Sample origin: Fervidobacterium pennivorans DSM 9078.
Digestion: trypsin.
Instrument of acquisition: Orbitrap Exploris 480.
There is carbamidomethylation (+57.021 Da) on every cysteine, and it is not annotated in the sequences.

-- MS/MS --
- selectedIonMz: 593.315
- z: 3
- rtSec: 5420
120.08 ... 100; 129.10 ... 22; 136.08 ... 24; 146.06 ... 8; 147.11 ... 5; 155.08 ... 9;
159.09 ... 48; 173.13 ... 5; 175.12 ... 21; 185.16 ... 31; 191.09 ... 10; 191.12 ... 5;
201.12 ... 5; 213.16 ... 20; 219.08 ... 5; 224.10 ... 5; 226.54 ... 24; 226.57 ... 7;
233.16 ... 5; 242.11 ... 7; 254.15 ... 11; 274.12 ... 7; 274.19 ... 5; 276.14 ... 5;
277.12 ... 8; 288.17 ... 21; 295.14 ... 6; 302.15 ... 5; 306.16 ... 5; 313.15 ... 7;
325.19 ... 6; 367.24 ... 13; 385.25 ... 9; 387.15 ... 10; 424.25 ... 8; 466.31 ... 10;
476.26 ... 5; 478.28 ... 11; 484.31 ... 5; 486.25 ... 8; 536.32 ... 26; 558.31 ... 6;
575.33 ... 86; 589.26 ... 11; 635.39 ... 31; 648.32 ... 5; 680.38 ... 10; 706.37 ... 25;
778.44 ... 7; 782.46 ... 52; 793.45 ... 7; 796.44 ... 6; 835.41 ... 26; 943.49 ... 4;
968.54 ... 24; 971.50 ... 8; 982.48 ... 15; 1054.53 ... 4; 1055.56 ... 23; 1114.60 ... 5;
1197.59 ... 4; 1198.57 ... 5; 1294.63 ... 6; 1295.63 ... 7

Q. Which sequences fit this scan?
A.
* LVATVPGSAFEMPGFVR | 0.99

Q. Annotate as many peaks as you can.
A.
m/z 120.08: imm. F
m/z 155.08: internal-PG
m/z 173.13: internal-TV-CO
m/z 175.12: y1
m/z 185.16: a2
m/z 201.12: internal-TV
m/z 213.16: b2
m/z 224.10: internal-PGS-H2O
m/z 242.11: internal-PGS
m/z 254.15: internal-VPG
m/z 274.19: y2
m/z 277.12: internal-FE
m/z 288.17: y5²⁺
m/z 302.15: internal-PGF
m/z 313.15: internal-PGSA
m/z 367.24: b4-H2O
m/z 385.25: b4
m/z 466.31: b5-H2O
m/z 478.28: y4
m/z 484.31: b5
m/z 558.31: y5-NH3
m/z 575.33: y5
m/z 589.26: internal-PGSAFE
m/z 706.37: y6
m/z 778.44: b9-H2O
m/z 835.41: y7
m/z 982.48: y8
m/z 1197.59: y11
m/z 1294.63: y12
m/z 1295.63: y12+i